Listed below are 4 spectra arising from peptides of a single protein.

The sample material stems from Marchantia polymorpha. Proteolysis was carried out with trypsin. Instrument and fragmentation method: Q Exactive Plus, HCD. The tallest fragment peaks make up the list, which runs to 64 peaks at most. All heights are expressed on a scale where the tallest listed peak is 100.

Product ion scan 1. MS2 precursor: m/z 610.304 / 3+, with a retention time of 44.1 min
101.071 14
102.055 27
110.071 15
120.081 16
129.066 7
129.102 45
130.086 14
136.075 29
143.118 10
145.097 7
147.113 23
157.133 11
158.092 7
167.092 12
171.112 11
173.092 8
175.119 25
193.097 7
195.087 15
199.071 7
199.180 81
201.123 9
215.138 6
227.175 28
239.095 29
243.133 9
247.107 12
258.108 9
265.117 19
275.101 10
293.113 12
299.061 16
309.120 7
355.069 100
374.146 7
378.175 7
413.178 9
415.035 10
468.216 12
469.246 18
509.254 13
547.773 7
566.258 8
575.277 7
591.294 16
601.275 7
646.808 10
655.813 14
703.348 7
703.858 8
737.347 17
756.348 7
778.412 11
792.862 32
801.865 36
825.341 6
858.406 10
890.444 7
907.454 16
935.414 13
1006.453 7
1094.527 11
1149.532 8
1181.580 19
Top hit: LIEYESGFDDEQKKK
Confidence: high, 99%
Marked peaks:
- y1, 147.11
- y7, 890.44
- y9, 1094.53
- y9++, 547.77
- y10, 1181.58
- y10++, 591.29
- y11++, 655.81
- y12++, 737.35
- y13++, 801.87
- y14++, 858.41
- b2, 227.18
- y1-H2O, 129.10
- y1-NH3, 130.09
- y11-H2O++, 646.81
- y13-H2O++, 792.86
- a2, 199.18
- Q immonium, 101.07
- E immonium, 102.06
- F immonium, 120.08
- Y immonium, 136.08

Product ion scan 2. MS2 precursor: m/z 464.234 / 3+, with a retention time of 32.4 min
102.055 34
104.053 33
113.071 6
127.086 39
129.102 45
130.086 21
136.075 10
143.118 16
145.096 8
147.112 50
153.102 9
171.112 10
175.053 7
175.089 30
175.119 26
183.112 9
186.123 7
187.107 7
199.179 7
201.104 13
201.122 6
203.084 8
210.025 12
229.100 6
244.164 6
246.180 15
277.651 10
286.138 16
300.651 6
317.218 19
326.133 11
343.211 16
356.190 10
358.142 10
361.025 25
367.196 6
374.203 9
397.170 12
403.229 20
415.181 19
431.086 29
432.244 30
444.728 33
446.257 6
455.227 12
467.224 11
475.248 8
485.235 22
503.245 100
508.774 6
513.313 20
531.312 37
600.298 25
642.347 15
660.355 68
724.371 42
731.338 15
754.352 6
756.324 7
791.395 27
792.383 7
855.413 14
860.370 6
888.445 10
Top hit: KASSEPMEVDAVK
Confidence: high, 99%
Marked peaks:
- y1, 147.11
- y2, 246.18
- y3, 317.22
- y4, 432.24
- y5, 531.31
- y6, 660.36
- y7, 791.40
- y8, 888.45
- y8++, 444.73
- b4, 374.20
- b5, 503.25
- b6, 600.30
- b6++, 300.65
- b7, 731.34
- y1-H2O, 129.10
- y1-NH3, 130.09
- y6-H2O, 642.35
- b2-NH3, 183.11
- b4-H2O, 356.19
- b5-H2O, 485.24
- a5, 475.25
- internal AV-CO, 143.12
- internal AV, 171.11
- internal PM-CO, 201.10
- internal PM, 229.10
- internal VDA, 286.14
- internal EPM, 358.14
- internal EVDA, 415.18
- E immonium, 102.06
- M immonium, 104.05

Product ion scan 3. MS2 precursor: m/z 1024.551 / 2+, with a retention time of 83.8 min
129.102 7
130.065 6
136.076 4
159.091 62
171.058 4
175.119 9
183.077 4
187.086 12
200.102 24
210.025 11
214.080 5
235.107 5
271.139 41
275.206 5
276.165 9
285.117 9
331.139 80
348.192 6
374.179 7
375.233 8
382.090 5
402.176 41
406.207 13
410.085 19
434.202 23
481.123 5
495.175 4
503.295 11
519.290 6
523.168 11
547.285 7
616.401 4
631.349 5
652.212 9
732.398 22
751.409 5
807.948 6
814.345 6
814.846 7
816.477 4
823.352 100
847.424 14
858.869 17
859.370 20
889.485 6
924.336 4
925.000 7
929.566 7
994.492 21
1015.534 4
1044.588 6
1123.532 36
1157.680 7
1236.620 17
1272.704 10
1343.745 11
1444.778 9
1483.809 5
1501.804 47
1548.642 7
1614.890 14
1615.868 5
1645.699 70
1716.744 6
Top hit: AQAYIGTADLDLAELDIKK
Confidence: high, 99%
Marked peaks:
- y2, 275.21
- y5, 616.40
- y7, 816.48
- y8, 929.57
- y9, 1044.59
- y10, 1157.68
- y11, 1272.70
- y12, 1343.75
- y13, 1444.78
- y14, 1501.80
- y14++, 751.41
- y15, 1614.89
- y15++, 807.95
- y16++, 889.49
- y17++, 925.00
- b2, 200.10
- b3, 271.14
- b4, 434.20
- b5, 547.29
- y1-H2O, 129.10
- y14-H2O, 1483.81
- b2-NH3, 183.08
- a4, 406.21
- a5, 519.29
- prec-H2O++, 1015.53
- internal AYI, 348.19
- Y immonium, 136.08

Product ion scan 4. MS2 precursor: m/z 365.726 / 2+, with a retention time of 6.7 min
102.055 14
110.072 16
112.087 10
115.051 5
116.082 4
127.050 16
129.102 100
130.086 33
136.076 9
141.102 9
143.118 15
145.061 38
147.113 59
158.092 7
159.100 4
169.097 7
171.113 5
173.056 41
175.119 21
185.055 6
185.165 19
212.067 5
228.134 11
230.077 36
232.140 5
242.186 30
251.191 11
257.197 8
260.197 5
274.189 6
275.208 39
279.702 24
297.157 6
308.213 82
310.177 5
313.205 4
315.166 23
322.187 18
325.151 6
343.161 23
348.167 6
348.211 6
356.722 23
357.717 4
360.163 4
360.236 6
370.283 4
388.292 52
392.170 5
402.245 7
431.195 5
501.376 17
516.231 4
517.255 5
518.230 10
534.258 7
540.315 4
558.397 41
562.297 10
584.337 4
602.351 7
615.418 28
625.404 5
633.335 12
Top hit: DGGIIKK
Confidence: high, 99%
Marked peaks:
- y1, 147.11
- y2, 275.21
- y3, 388.29
- y4, 501.38
- y4++, 251.19
- y5, 558.40
- y5++, 279.70
- y6, 615.42
- y6++, 308.21
- b2, 173.06
- b3, 230.08
- b4, 343.16
- b6, 584.34
- y1-H2O, 129.10
- y1-NH3, 130.09
- y2-H2O, 257.20
- y3-H2O, 370.28
- b3-H2O, 212.07
- b4-H2O, 325.15
- a2, 145.06
- a4, 315.17
- prec-H2O++, 356.72
- internal GG, 115.05
- internal GI-CO, 143.12
- internal GI, 171.11
- internal GGI, 228.13
- internal IK, 242.19

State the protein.
peptidylprolyl isomerase (AXG93_2490s1560, A0A176W7I9).

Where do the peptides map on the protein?
DGGIIKK (158-164), LIEYESGFDDEQKKK (435-449), AQAYIGTADLDLAELDIKK (496-514), KASSEPMEVDAVK (563-575).

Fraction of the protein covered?
Coverage: 54 of 579 residues, 9%.